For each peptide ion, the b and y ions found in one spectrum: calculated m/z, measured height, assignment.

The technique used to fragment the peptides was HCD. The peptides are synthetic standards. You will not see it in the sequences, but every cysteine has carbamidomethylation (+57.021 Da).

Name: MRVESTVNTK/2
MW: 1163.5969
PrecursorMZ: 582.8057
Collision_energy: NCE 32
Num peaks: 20
147.1128 58 y1
248.1605 84 y2
288.1489 12 b2
352.6734 3 b6^2+
362.2034 50 y3
387.2173 3 b3
402.2076 4 b7^2+
459.2291 6 b8^2+
461.2718 8 y4
509.7529 15 b9^2+
516.2599 22 b4
562.3195 4 y5
603.2919 10 b5
649.3515 12 y6
704.3396 56 b6
778.3941 6 y7
803.4080 100 b7
877.4625 16 y8
917.4509 97 b8
1018.4986 28 b9

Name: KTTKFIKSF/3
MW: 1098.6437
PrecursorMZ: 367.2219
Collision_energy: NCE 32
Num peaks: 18
166.0863 77 y1
230.1499 49 b2
247.6523 2 y4^2+
253.1183 46 y2
321.1865 7 y5^2+
331.1976 27 b3
381.2133 100 y3
385.2340 15 y6^2+
424.2737 3 b7^2+
435.7578 11 y7^2+
459.2926 16 b4
467.7896 3 b8^2+
486.2816 24 y8^2+
494.2973 57 y4
606.3610 3 b5
641.3657 36 y5
719.4450 15 b6
769.4607 23 y6

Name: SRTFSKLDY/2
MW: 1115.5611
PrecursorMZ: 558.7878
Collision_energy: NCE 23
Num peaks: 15
182.0812 14 y1
244.1404 2 b2
297.1081 20 y2
345.1881 1 b3
354.1954 2 b6^2+
410.1922 5 y3
410.7374 21 b7^2+
468.2509 100 b8^2+
492.2565 4 b4
538.2871 2 y4
579.2885 5 b5
625.3192 2 y5
707.3835 21 b6
820.4676 19 b7
873.4352 2 y7

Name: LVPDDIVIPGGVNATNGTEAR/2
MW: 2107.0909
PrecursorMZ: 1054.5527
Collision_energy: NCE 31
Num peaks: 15
175.1190 1 y1
213.1598 2 b2
246.1561 1 y2
540.2664 27 b5
622.3049 1 y13^2+
653.3505 15 b6
678.8469 2 y14^2+
752.4189 3 b7
819.3955 1 y8
865.5029 1 b8
1089.5283 1 y11
1146.5498 5 y12
1243.6025 100 y13
1356.6866 18 y14
1455.7550 10 y15

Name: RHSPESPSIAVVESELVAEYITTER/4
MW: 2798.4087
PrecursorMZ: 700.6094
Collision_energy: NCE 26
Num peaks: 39
175.1190 10 y1
203.1031 2 b5^3+
304.1616 10 y2
391.7058 3 y6^2+
405.2092 29 y3
420.8947 4 b12^3+
439.7094 8 b8^2+
463.9089 5 b13^3+
491.7456 4 y8^2+
496.2514 23 b9^2+
506.2569 64 y4
531.7700 72 b10^2+
541.2798 4 y9^2+
573.6284 16 b16^3+
581.3042 58 b11^2+
606.6512 16 b17^3+
607.2947 4 b5
619.3409 53 y5
630.3303 4 b18^3+
630.8384 29 b12^2+
695.3597 53 b13^2+
738.8757 15 b14^2+
782.4043 69 y6
803.3970 100 b15^2+
859.9390 94 b16^2+
878.4115 5 b8
909.4733 37 b17^2+
911.4469 62 y7
944.9918 27 b18^2+
982.4840 91 y8
991.4955 5 b9
1009.5131 39 b19^2+
1062.5327 12 b10
1081.5524 35 y9
1091.0448 11 b20^2+
1161.5892 12 y21^2+
1161.6011 12 b11
1194.6365 5 y10
1260.6696 3 b12

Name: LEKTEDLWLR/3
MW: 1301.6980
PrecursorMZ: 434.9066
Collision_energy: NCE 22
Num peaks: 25
175.1190 8 y1
237.6448 14 y3^2+
243.1339 12 b2
288.2030 44 y2
294.1868 10 y4^2+
301.1632 3 b5^2+
351.7003 1 y5^2+
358.6767 20 b6^2+
371.2289 1 b3
415.2187 8 b7^2+
416.2216 1 y6^2+
466.7455 1 y7^2+
472.2766 2 b4
474.2823 100 y3
508.2584 3 b8^2+
530.7929 52 y8^2+
587.3664 11 y4
595.3142 76 y9^2+
601.3192 3 b5
702.3933 9 y5
716.3461 40 b6
829.4302 16 b7
831.4359 4 y6
932.4836 10 y7
1015.5095 1 b8